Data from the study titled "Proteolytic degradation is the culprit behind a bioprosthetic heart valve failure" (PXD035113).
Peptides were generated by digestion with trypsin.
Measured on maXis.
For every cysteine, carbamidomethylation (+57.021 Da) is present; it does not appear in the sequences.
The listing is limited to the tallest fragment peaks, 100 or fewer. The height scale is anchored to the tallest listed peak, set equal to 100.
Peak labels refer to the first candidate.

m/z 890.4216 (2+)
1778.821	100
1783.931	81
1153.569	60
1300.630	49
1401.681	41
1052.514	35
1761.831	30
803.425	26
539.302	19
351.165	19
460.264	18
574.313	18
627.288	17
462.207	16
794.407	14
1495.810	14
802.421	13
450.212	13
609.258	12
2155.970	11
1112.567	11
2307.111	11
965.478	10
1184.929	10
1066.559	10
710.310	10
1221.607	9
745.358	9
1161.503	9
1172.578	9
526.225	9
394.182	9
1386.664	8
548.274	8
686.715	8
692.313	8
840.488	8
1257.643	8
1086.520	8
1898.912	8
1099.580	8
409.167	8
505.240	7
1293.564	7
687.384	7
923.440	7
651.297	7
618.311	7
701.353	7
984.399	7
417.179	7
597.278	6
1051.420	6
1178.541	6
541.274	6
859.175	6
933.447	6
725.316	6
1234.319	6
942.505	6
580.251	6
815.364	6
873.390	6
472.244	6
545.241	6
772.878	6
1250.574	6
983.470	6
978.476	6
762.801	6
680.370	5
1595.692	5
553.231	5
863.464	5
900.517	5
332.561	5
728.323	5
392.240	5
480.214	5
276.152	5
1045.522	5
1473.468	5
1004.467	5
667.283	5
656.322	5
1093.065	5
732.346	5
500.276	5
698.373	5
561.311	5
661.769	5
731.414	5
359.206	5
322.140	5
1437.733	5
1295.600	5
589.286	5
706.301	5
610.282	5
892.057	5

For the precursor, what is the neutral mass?
The m/z less the proton mass (1.00728), all multiplied by 2, is 1778.829 Da.

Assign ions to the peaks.
322.14  int GYT
460.26  y3
462.21  b5-H2O
480.21  b5
574.31  y4
609.26  b6-H2O
627.29  b6
687.38  y5
701.35  y11 2+
710.31  b7-H2O
728.32  b7
802.42  y6
815.36  b8
965.48  y7
1052.51  y8
1153.57  y9
1300.63  y10
1401.68  y11

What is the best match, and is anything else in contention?
ASGYTFTSYDINWVR (prob. 99%)

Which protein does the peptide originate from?
Immunoglobulin heavy variable 1-8 (IGHV1-8, P0DP01), residues 43 to 57.

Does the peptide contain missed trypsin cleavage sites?
Zero.

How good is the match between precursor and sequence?
Taking 890.4205 as the calculated m/z, the error equals +1.3 ppm.

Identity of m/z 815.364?
m/z 815.364 is due to b8, that is, the first 8 residues (ASGYTFTS), charge 1+.